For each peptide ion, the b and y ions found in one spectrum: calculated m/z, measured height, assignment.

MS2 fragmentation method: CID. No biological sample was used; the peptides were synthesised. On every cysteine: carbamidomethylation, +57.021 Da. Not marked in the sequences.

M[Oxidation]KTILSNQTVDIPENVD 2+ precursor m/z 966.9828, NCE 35
276.1376; 1 = b2+,
347.1561; 1 = y3+,
377.1853; 1 = b3+,
476.1987; 1 = y4+,
490.2694; 2 = b4+,
517.2710; 1 = b9++,
573.2515; 76 = y5+,
603.3535; 5 = b5+,
624.3187; 1 = b11++,
680.8607; 1 = b12++,
686.3356; 13 = y6+,
690.3855; 2 = b6+,
729.3871; 1 = b13++,
793.9084; 2 = b14++,
801.3625; 6 = y7+,
804.4284; 3 = b7+,
850.9298; 9 = b15++,
893.4651; 3 = y16++,
900.4309; 24 = y8+,
900.4641; 24 = b16++,
932.4870; 5 = b8+,
1001.4786; 2 = y9+,
1033.5347; 4 = b9+,
1129.5371; 3 = y10+,
1132.6030; 21 = b10+,
1243.5801; 3 = y11+,
1247.6300; 13 = b11+,
1330.6121; 6 = y12+,
1360.7141; 100 = b12+,
1443.6962; 3 = y13+,
1457.7668; 1 = b13+,
1556.7803; 1 = y14+,
1586.8094; 2 = b14+,
1657.8279; 1 = y15+,
1700.8524; 1 = b15+

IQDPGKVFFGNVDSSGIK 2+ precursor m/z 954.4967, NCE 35
317.2183; 1 = y3+,
357.1768; 1 = b3+,
404.2504; 1 = y4+,
454.2296; 1 = b4+,
491.2824; 8 = y5+,
511.2511; 1 = b5+,
512.2589; 1 = y10++,
545.2900; 1 = b10++,
602.3115; 1 = b11++,
606.3093; 3 = y6+,
635.3273; 1 = y12++,
639.3461; 1 = b6+,
699.3748; 2 = y13++,
705.3777; 2 = y7+,
709.3591; 1 = b13++,
727.8856; 1 = y14++,
738.4145; 4 = b7+,
752.8752; 1 = b14++,
776.4119; 100 = y15++,
796.3912; 1 = b15++,
819.4207; 2 = y8+,
824.9019; 1 = b16++,
833.9254; 5 = y16++,
876.4421; 10 = y9+,
881.4440; 1 = b17++,
885.4828; 3 = b8+,
897.9547; 1 = y17++,
1023.5106; 9 = y10+,
1032.5513; 2 = b9+,
1089.5728; 1 = b10+,
1170.5790; 18 = y11+,
1203.6157; 1 = b11+,
1269.6473; 10 = y12+,
1302.6841; 1 = b12+,
1397.7423; 1 = y13+,
1417.7111; 4 = b13+,
1454.7638; 1 = y14+,
1504.7430; 1 = b14+,
1551.8165; 5 = y15+,
1591.7751; 1 = b15+,
1648.7965; 1 = b16+,
1666.8435; 1 = y16+,
1761.8806; 1 = b17+

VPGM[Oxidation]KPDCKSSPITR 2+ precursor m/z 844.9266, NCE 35
254.1499; 1 = b3+,
276.1666; 3 = y2+,
371.1836; 1 = b7++,
389.2507; 1 = y3+,
401.1853; 4 = b4+,
451.1989; 1 = b8++,
486.3035; 12 = y4+,
515.2465; 1 = b9++,
529.2803; 15 = b5+,
558.7625; 1 = b10++,
573.3355; 6 = y5+,
580.7900; 5 = y10++,
602.2784; 1 = b11++,
626.3331; 1 = b6+,
644.8375; 10 = y11++,
650.8049; 1 = b12++,
660.3675; 20 = y6+,
707.3469; 1 = b13++,
718.3552; 23 = y12++,
741.3600; 28 = b7+,
746.8660; 71 = y13++,
757.8707; 2 = b14++,
788.4625; 7 = y7+,
795.3923; 70 = y14++,
901.3906; 1 = b8+,
948.4931; 50 = y8+,
1029.4856; 5 = b9+,
1063.5200; 4 = y9+,
1116.5176; 1 = b10+,
1160.5729; 100 = y10+,
1203.5497; 4 = b11+,
1288.6678; 8 = y11+,
1300.6024; 1 = b12+,
1413.6865; 2 = b13+,
1492.7246; 4 = y13+,
1514.7341; 3 = b14+,
1589.7775; 1 = y14+

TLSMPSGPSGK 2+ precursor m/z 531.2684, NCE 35
204.1343; 1 = y2+,
215.1390; 23 = b2+,
223.1239; 1 = y5++,
291.1663; 1 = y3+,
302.1711; 9 = b3+,
315.1663; 4 = y7++,
388.2191; 2 = y4+,
424.2025; 2 = y9++,
433.2115; 6 = b4+,
445.2405; 2 = y5+,
480.7446; 1 = y10++,
617.2963; 1 = b6+,
629.3253; 64 = y7+,
674.3178; 1 = b7+,
760.3658; 12 = y8+,
771.3705; 1 = b8+,
847.3978; 100 = y9+,
858.4026; 1 = b9+,
915.4241; 1 = b10+,
960.4819; 1 = y10+

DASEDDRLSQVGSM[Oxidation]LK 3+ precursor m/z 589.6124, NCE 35
187.0713; 4 = b2+,
204.1198; 1 = y3++,
260.1969; 1 = y2+,
274.1034; 2 = b3+,
276.1465; 1 = y5++,
325.6807; 3 = y6++,
389.7100; 4 = y7++,
395.1541; 1 = b7++,
403.1460; 2 = b4+,
407.2323; 1 = y3+,
433.2260; 5 = y8++,
451.6961; 2 = b8++,
489.7681; 1 = y9++,
494.2643; 9 = y4+,
495.2122; 9 = b9++,
518.1729; 2 = b5+,
551.2858; 60 = y5+,
559.2415; 24 = b10++,
567.8186; 4 = y10++,
608.7756; 34 = b11++,
625.3321; 7 = y11++,
633.1998; 1 = b6+,
637.2864; 8 = b12++,
650.3542; 27 = y6+,
680.8024; 2 = b13++,
682.8456; 31 = y12++,
747.3669; 26 = y13++,
754.3201; 3 = b14++,
778.4128; 7 = y7+,
789.3010; 2 = b7+,
790.8829; 100 = y14++,
826.4014; 1 = y15++,
865.4448; 3 = y8+,
902.3850; 4 = b8+,
978.5289; 1 = y9+,
989.4171; 3 = b9+,
1117.4756; 4 = b10+,
1216.5441; 1 = b11+,
1360.5975; 1 = b13+

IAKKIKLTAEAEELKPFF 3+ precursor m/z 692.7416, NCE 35
221.1628; 1 = b4++,
313.1547; 10 = y2+,
313.2234; 10 = b3+,
326.1969; 1 = y5++,
398.2944; 7 = b7++,
410.2074; 44 = y3+,
441.3184; 6 = b4+,
448.8182; 7 = b8++,
455.2395; 1 = y7++,
484.3368; 11 = b9++,
490.7580; 1 = y8++,
538.3024; 27 = y4+,
548.8581; 42 = b10++,
554.4025; 10 = b5+,
555.2793; 3 = y9++,
584.3766; 29 = b11++,
590.7979; 6 = y10++,
641.3217; 3 = y11++,
648.8979; 44 = b12++,
651.3865; 28 = y5+,
682.4974; 5 = b6+,
697.8638; 1 = y12++,
713.4192; 22 = b13++,
769.9612; 100 = b14++,
780.4291; 25 = y6+,
795.5815; 8 = b7+,
818.4532; 20 = y14++,
834.0087; 82 = b15++,
882.5007; 42 = y15++,
882.5351; 42 = b16++,
896.6292; 6 = b8+,
909.4716; 34 = y7+,
946.5482; 16 = y16++,
956.0693; 35 = b17++,
967.6663; 6 = b9+,
980.5088; 27 = y8+,
1096.7089; 5 = b10+,
1109.5514; 10 = y9+,
1167.7460; 3 = b11+,
1180.5885; 5 = y10+,
1281.6361; 2 = y11+,
1296.7886; 2 = b12+,
1394.7202; 1 = y12+,
1425.8312; 2 = b13+,
1538.9152; 2 = b14+,
1667.0101; 1 = b15+

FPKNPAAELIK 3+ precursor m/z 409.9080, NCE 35
147.1128; 1 = y1+,
187.1153; 1 = b3++,
187.1441; 1 = y3++,
244.1368; 1 = b4++,
245.1284; 1 = b2+,
251.6654; 1 = y4++,
260.1969; 1 = y2+,
287.1840; 4 = y5++,
292.6632; 20 = b5++,
322.7025; 1 = y6++,
328.1818; 58 = b6++,
363.7003; 11 = b7++,
371.2289; 16 = y7++,
373.2234; 6 = b3+,
373.2809; 6 = y3+,
428.2216; 3 = b8++,
428.2504; 3 = y8++,
484.7636; 4 = b9++,
487.2664; 10 = b4+,
492.2979; 5 = y9++,
502.3235; 11 = y4+,
540.8242; 19 = y10++,
541.3057; 16 = b10++,
573.3607; 100 = y5+,
584.3191; 1 = b5+,
644.3978; 2 = y6+,
655.3562; 2 = b6+,
726.3933; 1 = b7+,
741.4505; 1 = y7+,
855.4359; 1 = b8+,
855.4935; 1 = y8+,
968.5200; 1 = b9+

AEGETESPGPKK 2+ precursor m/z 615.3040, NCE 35
201.0870; 8 = b2+,
258.1085; 4 = b3+,
275.2078; 2 = y2+,
307.1870; 1 = y6++,
372.2605; 6 = y3+,
387.1510; 5 = b4+,
422.2322; 7 = y8++,
429.2820; 14 = y4+,
486.7535; 6 = y9++,
488.1987; 3 = b5+,
515.2642; 100 = y10++,
526.3348; 33 = y5+,
542.2513; 2 = b11++,
579.7855; 19 = y11++,
704.2733; 3 = b7+,
742.4094; 17 = y7+,
801.3261; 3 = b8+,
843.4570; 39 = y8+,
858.3476; 2 = b9+,
955.4003; 1 = b10+,
972.4996; 5 = y9+,
1029.5211; 33 = y10+,
1083.4952; 6 = b11+,
1158.5637; 1 = y11+

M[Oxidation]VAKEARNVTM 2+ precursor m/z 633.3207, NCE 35
247.1111; 27 = b2+,
251.1060; 14 = y2+,
288.1465; 1 = b5++,
318.1482; 34 = b3+,
346.1814; 1 = y6++,
350.1744; 1 = y3+,
401.7156; 4 = b7++,
446.2432; 5 = b4+,
458.7371; 18 = b8++,
464.2173; 5 = y4+,
474.7502; 15 = y8++,
508.2713; 71 = b9++,
510.2688; 53 = y9++,
558.7952; 72 = b10++,
559.8030; 15 = y10++,
575.2858; 24 = b5+,
620.3185; 18 = y5+,
646.3229; 3 = b6+,
691.3556; 70 = y6+,
802.4240; 27 = b7+,
820.3982; 100 = y7+,
916.4669; 5 = b8+,
948.4931; 62 = y8+,
1015.5353; 17 = b9+,
1019.5302; 73 = y9+,
1116.5830; 2 = b10+,
1118.5986; 3 = y10+